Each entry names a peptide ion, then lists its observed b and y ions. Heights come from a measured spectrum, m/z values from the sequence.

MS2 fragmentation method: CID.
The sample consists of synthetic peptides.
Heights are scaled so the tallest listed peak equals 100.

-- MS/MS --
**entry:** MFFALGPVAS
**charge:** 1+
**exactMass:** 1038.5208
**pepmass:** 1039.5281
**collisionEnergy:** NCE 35
mass, height [%], assignment
373.2082, 5, y4
430.2296, 9, y5
497.2217, 2, b4
543.3137, 12, y6
610.3058, 8, b5
614.3508, 5, y7
667.3272, 15, b6
761.4192, 5, y8
764.3800, 2, b7
863.4484, 33, b8
908.4876, 1, y9
934.4855, 100, b9

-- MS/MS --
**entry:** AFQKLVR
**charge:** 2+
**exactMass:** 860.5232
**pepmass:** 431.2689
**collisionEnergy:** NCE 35
mass, height [%], assignment
175.1190, 20, y1
219.1128, 25, b2
274.1874, 26, y2
322.2161, 19, y5^2
347.1714, 12, b3
387.2714, 69, y3
395.7503, 58, y6^2
475.2664, 4, b4
515.3664, 100, y4
588.3504, 9, b5
643.4250, 90, y5
687.4188, 11, b6

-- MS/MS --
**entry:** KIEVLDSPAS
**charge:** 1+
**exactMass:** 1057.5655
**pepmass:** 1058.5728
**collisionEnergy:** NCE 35
mass, height [%], assignment
371.2289, 2, b3
470.2973, 8, b4
583.3813, 25, b5
589.2828, 2, y6
688.3512, 8, y7
698.4083, 77, b6
785.4404, 100, b7
817.3938, 3, y8
882.4931, 7, b8
930.4778, 2, y9
953.5302, 56, b9

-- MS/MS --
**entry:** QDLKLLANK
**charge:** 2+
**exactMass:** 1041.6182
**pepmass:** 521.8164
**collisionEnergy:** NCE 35
mass, height [%], assignment
244.0928, 25, b2
332.1928, 50, y3
391.7422, 50, b7^2
400.2737, 100, y7^2
445.2769, 50, y4
558.3610, 50, y5
686.4559, 25, y6
799.5400, 50, y7